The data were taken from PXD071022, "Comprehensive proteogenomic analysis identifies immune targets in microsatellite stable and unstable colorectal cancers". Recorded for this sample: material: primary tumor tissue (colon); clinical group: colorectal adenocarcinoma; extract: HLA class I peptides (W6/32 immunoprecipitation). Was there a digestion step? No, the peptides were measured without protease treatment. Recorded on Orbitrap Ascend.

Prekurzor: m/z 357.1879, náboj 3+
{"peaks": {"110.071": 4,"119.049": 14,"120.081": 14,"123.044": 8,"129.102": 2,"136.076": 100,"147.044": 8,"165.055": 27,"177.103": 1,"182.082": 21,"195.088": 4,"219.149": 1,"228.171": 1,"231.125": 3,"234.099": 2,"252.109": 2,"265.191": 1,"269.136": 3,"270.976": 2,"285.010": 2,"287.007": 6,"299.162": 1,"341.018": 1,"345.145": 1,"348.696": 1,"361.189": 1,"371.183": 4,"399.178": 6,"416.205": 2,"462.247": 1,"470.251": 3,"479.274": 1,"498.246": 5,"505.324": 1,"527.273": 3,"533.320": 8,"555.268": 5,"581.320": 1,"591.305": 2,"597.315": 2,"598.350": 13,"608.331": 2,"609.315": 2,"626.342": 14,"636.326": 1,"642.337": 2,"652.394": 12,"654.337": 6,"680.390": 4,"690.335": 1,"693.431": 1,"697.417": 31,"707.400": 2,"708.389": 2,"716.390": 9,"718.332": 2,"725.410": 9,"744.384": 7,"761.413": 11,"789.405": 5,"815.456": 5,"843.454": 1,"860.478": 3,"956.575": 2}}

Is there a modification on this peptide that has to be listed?
No, none to report.

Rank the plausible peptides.
* VKHGGFVYY: very high, 99%

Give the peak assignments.
110.071	H immonium
120.081	F immonium
136.076	Y immonium
182.082	y1
195.088	int(HG)
228.171	b2
252.109	int(HGG)
345.145	y2
361.189	int(GGFV)
399.178	int(HGGF)
462.247	b5-NH3
479.274	b5
598.350	a6
608.331	b6-H2O
609.315	b6-NH3
626.342	b6
697.417	a7
707.400	b7-H2O
708.389	b7-NH3
725.410	b7

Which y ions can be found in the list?
y1 and y2.